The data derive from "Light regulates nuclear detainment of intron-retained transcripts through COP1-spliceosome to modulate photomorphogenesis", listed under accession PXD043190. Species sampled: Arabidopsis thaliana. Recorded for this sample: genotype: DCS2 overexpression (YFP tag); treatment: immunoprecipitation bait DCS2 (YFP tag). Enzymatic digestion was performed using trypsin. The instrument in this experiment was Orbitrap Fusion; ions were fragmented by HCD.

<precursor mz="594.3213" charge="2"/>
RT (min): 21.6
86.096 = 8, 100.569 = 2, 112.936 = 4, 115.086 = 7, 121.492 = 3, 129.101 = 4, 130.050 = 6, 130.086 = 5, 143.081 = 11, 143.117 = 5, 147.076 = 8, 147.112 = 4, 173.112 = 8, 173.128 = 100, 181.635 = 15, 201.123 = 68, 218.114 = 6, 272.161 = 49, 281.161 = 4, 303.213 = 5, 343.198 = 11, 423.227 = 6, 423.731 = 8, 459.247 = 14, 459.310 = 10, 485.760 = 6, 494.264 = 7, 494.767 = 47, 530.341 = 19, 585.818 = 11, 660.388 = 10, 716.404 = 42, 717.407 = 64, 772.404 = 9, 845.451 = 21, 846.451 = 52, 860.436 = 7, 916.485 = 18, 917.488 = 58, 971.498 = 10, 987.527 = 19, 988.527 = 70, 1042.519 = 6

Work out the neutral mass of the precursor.
The neutral mass is 1186.628 Da, from (m/z − 1.00728) × 2.

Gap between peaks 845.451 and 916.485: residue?
Spacing 71.034 -> alanine (A), residue mass 71.037.

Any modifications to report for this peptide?
Negative.

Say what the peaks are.
147.112 = y1 +K, 303.213 = y2 +R, 530.341 = y5 +AGV, 716.404 = y7 +GE, 845.451 = y8 +E, 423.227 = y8++, 916.485 = y9 +A, 987.527 = y10 +A, 494.264 = y10++, 201.123 = b2 +SL, 272.161 = b3 +A, 343.198 = b4 +A, 129.101 = y1-H2O, 130.086 = y1-NH3, 173.128 = a2, 115.086 = int AA-CO, 143.081 = int AA, 86.096 = immonium L/I

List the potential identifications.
{"SLAAEGEAGVRK": "99%"}

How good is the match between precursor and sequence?
A theoretical m/z of 594.3226 puts the error at -2.1 ppm.

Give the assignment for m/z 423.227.
Identity of m/z 423.227: y8++ - the last 8 residues (EGEAGVRK), charge 2+.

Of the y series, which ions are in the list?
y1, y2, y5, y7, y8, y9 and y10.

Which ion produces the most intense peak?
m/z 173.128 is assigned as a2, that is, the first 2 residues (SL), charge 1+, minus CO.